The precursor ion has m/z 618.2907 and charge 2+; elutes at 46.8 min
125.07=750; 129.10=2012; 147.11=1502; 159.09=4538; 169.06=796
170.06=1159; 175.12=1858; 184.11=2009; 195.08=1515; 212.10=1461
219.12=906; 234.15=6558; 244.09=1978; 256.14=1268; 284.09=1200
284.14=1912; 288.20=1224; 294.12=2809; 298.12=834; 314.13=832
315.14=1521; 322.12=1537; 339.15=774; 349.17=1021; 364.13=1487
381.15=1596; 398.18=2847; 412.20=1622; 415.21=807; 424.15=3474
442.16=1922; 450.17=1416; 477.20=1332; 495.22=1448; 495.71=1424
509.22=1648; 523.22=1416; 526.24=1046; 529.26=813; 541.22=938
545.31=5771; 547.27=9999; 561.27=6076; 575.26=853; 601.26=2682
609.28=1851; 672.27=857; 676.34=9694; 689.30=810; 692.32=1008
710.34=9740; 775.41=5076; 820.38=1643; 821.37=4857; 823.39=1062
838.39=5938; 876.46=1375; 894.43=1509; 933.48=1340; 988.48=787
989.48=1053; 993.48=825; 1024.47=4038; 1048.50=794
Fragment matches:
147.11: y1
234.15: y2
349.17: y3
547.27: y5
710.34: y6
838.39: y7
1024.47: y8
561.27: y9^2
212.10: b2
398.18: b3
526.24: b4
689.30: b5
129.10: y1-H2O
529.26: y5-H2O
820.38: y7-H2O
821.37: y7-NH3
195.08: b2-NH3
381.15: b3-NH3
509.22: b4-NH3
672.27: b5-NH3
184.11: a2
609.28: prec-H2O^2
256.14: PW-CO internal
284.14: PW internal
314.13: PTD internal
315.14: WQ internal
412.20: PWQ internal
477.20: YPTD internal
575.26: PWQY internal
159.09: immonium W
Candidate: NPWQYPTDSK, 99%
PTMs: none; Calculated monoisotopic mass: 1234.5619 Da; Precursor mass error: +4.0 ppm; Matched intensity: 57%; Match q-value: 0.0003; Organism: Rattus norvegicus; Stretches of unproven order: P6-T7

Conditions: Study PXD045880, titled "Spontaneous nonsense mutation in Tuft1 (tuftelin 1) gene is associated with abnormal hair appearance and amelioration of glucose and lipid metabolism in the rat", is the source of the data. Taxon: Rattus norvegicus. Experimental condition: strain: BXH6 recombinant inbred; material: liver; genotype: Tuft1 nonsense mutant. Digestion was done with trypsin. Instrument: Orbitrap Exploris 480 (fragmentation by HCD).